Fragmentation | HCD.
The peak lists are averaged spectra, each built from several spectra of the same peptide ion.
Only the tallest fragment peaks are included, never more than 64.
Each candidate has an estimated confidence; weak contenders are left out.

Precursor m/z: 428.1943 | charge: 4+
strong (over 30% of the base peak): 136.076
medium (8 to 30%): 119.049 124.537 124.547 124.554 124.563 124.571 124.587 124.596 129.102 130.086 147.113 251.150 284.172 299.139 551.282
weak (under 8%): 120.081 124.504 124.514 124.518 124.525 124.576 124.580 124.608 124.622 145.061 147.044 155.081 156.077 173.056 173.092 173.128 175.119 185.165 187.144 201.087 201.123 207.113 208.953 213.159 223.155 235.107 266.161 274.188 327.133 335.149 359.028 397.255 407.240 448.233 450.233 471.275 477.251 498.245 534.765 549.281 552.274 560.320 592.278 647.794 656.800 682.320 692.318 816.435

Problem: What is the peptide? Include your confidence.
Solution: YYAEDDHQQYLHK - 99%

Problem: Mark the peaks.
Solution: y1-H2O (129.102); y1-NH3 (130.086); imm. Y (136.076); y1 (147.113); y2-H2O (266.161); y2 (284.172); a2 (299.139); b2 (327.133); y3 (397.255); y7^2 (477.251); y8^2 (534.765); y4 (560.320); y9^2 (592.278); y10-H2O^2 (647.794); y10^2 (656.800); y11^2 (692.318); y6 (816.435)